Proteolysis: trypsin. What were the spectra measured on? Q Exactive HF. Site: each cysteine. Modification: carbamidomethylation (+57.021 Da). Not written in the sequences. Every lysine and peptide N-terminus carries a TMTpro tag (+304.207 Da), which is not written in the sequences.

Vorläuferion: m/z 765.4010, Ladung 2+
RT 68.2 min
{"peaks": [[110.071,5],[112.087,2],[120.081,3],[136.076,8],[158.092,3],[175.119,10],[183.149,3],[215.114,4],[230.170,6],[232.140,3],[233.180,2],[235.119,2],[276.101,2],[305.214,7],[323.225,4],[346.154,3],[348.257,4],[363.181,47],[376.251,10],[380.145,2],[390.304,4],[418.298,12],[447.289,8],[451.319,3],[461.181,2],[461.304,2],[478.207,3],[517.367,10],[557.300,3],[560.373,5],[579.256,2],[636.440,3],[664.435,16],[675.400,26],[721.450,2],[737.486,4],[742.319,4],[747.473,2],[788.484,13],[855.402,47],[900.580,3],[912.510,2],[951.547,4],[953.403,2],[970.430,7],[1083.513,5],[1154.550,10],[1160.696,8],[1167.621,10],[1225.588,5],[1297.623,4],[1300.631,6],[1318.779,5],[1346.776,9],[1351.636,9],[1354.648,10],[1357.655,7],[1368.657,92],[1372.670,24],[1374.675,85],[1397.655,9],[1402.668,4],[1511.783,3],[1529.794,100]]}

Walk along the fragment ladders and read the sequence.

Given a precursor m/z of 765.4010 and a charge of 2+, the neutral mass equals 1528.787 Da.

y series, C-terminal residue first, counted from water plus a proton (19.018):
y1 175.119: +156.101 = R
y2 232.140: +57.021 = G
y3 363.181: +131.041 = M
y4 478.207: +115.026 = D
y5 579.256: +101.049 = T
y6 742.319: +163.063 = Y
y7 855.402: +113.083 = L/I
y8 970.430: +115.028 = D
y9 1083.513: +113.083 = L/I
y10 1154.550: +71.037 = A
From: last y ion; to: whole peptide (MH+); difference: 375.24 = A with the terminal +304.21

In the b series, reading runs from the N-terminus and begins at a proton (1.007):
b1 376.251: +375.244 = A with the terminal +304.21
b2 447.289: +71.038 = A
b3 560.373: +113.084 = L/I
b4 675.400: +115.027 = D
b5 788.484: +113.084 = L/I
b6 951.547: +163.063 = Y
b8 1167.621: +216.074 = a mass that would fit D + T, or E + S
Between the last b ion and the whole peptide (MH+ - H2O): 344.16 = residues not identified by this step

The match is AAIDIYTDMGR (calculated mass 1528.788 Da). Telling L from I takes more than these masses.

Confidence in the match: 0.99
Fragment ions:
- 1529.79: precursor
- 855.40: y7
- 363.18: y3
- 675.40: b4
- 788.48: b5
- 1167.62: b8
- 1154.55: y10
- 376.25: b1
- 175.12: y1
- 447.29: b2
- 136.08: imm. Y
- 970.43: y8
- 305.21: tag ion
- 1083.51: y9
- 560.37: b3
- 742.32: y6
- 348.26: a1
- 215.11: y2-NH3
- 951.55: b6
- 158.09: y1-NH3
- 478.21: y4
- 232.14: y2
- 346.15: y3-NH3
- 579.26: y5
- 461.18: y4-NH3
- 953.40: y8-NH3
- 380.15: int. YTD
- 112.09: imm. R-NH3